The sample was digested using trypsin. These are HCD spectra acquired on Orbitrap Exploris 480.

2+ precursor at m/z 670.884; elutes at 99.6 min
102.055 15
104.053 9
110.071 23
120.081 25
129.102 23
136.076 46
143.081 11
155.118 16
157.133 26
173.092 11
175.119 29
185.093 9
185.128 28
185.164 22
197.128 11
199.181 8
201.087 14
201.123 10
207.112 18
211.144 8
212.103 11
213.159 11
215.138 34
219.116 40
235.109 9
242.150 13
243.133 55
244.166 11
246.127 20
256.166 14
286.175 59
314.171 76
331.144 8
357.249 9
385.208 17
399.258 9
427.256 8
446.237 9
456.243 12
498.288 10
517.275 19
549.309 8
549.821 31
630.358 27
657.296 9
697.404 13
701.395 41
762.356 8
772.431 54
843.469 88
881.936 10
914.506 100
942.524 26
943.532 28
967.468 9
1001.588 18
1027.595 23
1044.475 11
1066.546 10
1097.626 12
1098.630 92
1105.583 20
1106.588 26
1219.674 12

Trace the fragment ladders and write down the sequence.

Precursor at m/z 670.884 and 2+, hence neutral mass 1339.753 Da.

For the y series, read from the C-terminus and start from water plus a proton (19.018):
y1 175.119: +156.101 = R
y ion 446.237: +271.118 = perhaps D + R (order unknown)
y ion 517.275: +71.038 = A
y ion 630.358: +113.083 = L/I
y ion 701.395: +71.037 = A
y ion 772.431: +71.036 = A
y ion 843.469: +71.038 = A
y ion 914.506: +71.037 = A
y ion 1027.595: +113.089 = L/I
y ion 1098.630: +71.035 = A
Step from the final y ion to the whole peptide (MH+): 242.13 = perhaps E + L/I, or K + N (order unknown)

b ladder as read from the N-terminus, with a proton (1.007) as the base:
b2 243.133: +242.126 = perhaps E + L/I, or K + N (order unknown)
b3 314.171: +71.038 = A
b4 427.256: +113.085 = L/I
b5 498.288: +71.032 = A

Partial sequence: [gap 242.126]ALAAAALA[gap 271.118]R. Any L could be I.

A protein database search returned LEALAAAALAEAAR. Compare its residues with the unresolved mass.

242.126 = LE (calculated 242.127)
271.118 = EAA (calculated 271.117)
The whole peptide comes to 1339.746 Da, against 1339.753 measured.

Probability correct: 0.99
Peaks accounted for:
- 175.12: y1
- 446.24: y4
- 517.28: y5
- 630.36: y6
- 701.40: y7
- 772.43: y8
- 843.47: y9
- 914.51: y10
- 1027.60: y11
- 1098.63: y12
- 549.82: y12++
- 243.13: b2
- 314.17: b3
- 427.26: b4
- 498.29: b5
- 215.14: a2
- 286.18: a3
- 399.26: a4
- 143.08: int(AA)
- 157.13: int(AL-CO)
- 173.09: int(EA-CO)
- 185.13: int(AL)
- 201.09: int(EA)
- 256.17: int(ALA)
- 385.21: int(EALA)
- 102.06: immonium E